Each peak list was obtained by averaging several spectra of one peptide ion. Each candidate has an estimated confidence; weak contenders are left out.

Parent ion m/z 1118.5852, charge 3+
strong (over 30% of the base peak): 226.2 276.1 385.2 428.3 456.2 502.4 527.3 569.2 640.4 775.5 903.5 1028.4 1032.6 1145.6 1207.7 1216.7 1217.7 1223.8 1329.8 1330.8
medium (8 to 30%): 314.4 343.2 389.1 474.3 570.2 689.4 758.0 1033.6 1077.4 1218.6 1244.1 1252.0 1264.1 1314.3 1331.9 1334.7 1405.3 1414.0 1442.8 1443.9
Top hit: AEIAAIALNPQMPDFNNTILALEQSGELLTR [firm]
Mods: none
Formula: C147H241N39O48S
Calculated monoisotopic mass: 3352.7337 Da
Intensity explained: 59%
Protein: Dipeptidyl carboxypeptidase (dcp, P24171)
Position in protein: 41-71
Protein's organism: Escherichia coli
Peak assignments: 276.1 [y2]; 314.4 [b3]; 385.2 [b4]; 389.1 [y3]; 456.2 [b5]; 502.4 [y4]; 569.2 [b6]; 640.4 [b7]; 775.5 [y7]; 903.5 [y8]; 1032.6 [y9]; 1033.6 [y9 13C]; 1145.6 [y10]; 1216.7 [y11]; 1223.8 [b12]; 1244.1 [y22^2+]; 1329.8 [y12]; 1330.8 [y12 13C]; 1442.8 [y13]; 1443.9 [y13 13C]

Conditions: The sample was prepared from Escherichia coli. The peptide ions were fragmented by HCD. Fragment masses are of low resolution, good to about 0.5 m/z.